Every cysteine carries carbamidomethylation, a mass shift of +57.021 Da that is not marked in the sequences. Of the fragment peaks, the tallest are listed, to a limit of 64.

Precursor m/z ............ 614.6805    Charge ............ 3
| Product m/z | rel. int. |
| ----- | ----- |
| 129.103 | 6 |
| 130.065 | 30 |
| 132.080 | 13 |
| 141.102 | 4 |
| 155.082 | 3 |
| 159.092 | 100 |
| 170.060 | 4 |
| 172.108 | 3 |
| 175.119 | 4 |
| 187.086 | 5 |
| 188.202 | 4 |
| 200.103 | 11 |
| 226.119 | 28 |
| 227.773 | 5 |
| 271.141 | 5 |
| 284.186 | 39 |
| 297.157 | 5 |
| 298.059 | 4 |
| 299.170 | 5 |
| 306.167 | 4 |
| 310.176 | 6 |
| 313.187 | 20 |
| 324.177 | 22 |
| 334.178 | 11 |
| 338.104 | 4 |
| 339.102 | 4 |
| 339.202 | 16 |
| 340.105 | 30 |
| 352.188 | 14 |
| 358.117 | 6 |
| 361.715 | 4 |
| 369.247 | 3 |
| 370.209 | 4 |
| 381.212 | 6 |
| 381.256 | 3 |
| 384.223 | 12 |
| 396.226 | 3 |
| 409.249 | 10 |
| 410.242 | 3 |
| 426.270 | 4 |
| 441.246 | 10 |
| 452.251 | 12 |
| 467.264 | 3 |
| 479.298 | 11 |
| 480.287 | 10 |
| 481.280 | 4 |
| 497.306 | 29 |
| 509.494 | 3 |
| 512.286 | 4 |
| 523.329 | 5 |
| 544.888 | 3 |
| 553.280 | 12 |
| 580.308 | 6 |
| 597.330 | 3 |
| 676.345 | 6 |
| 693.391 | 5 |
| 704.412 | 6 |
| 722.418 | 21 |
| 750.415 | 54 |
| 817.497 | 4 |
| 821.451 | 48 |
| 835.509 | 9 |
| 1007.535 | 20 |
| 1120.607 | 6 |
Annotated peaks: y2 +YK 310.176; y3 +A 381.212; y4 +A 452.251; y5 +Q 580.308; y6 +I 693.391; y7 +G 750.415; y8 +A 821.451; y9 +W 1007.535; y10 +L 1120.607; b2 +QA 200.103; b3 +L 313.187; b4 +I 426.270; b5 +A 497.306; b7 +PQ 722.418; b8 +L 835.509; y1-H2O 129.103; b4-NH3 409.249; b5-H2O 479.298; b5-NH3 480.287; b7-H2O 704.412; b8-H2O 817.497; a2 172.108; int. PQ 226.119; int. QAA 271.141; int. APQ 297.157; int. GIQ 299.170; int. PQL 339.202; int. ALIA 369.247; int. AGIQ 370.209; int. IQAA 384.223; int. IAPQ 410.242; imm W 159.092
Best match: QALIAPQLWAGIQAAYK, 0.50; alternatively QAIIAPQLWAGIQAAYK, 0.50
The sequence fits with Ile and with Leu.
Precursor neutral mass: 1841.020 Da

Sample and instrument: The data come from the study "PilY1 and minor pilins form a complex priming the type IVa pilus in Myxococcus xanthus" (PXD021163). Sampled organism(s): Myxococcus xanthus DK 1622. Sample details: strain: DK1622 derivative. Enzyme used for proteolysis: trypsin. The peptides were measured on Q Exactive.